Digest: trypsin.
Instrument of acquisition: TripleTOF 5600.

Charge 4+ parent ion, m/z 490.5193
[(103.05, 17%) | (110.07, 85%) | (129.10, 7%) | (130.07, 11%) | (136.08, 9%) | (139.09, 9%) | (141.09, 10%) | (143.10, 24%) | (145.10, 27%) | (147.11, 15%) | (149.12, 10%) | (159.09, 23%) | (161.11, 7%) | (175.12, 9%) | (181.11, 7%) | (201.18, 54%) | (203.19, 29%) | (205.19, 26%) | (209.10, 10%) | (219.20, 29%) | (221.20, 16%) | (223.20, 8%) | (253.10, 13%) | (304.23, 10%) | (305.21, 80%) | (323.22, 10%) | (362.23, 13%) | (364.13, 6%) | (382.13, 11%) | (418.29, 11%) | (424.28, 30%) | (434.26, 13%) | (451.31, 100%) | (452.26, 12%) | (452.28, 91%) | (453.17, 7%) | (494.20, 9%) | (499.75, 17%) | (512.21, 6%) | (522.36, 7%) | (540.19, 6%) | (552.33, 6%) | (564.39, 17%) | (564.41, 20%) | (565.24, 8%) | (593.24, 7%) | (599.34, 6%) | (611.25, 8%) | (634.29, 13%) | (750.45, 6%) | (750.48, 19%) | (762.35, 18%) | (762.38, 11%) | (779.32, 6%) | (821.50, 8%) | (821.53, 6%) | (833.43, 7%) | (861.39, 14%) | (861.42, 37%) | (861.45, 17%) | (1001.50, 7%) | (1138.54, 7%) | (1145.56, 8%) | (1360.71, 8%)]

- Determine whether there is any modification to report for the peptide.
  Yes. Mods: an iTRAQ 8-plex tag on the N-terminus and an iTRAQ 8-plex tag on K11.

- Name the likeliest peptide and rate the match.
  (itraq8)-FFGTEDHAWIK(itraq8)
P(correct): 0.99
Alternatives: -

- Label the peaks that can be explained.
  * 110.07 = imm H
* 159.09 = imm W
* 305.21 = tag ion
* 382.13 = internal EDH
* 424.28 = a1
* 451.31 = y1
* 452.28 = b1
* 453.17 = internal EDHA
* 564.41 = y2
* 599.34 = b2
* 750.48 = y3
* 821.53 = y4
* 1001.50 = b6
* 1138.54 = b7
* 1360.71 = y9

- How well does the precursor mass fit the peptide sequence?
  Compared with the calculated m/z (490.5201), the error amounts to -1.6 ppm.

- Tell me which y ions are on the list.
  y1, y2, y3, y4 and y9.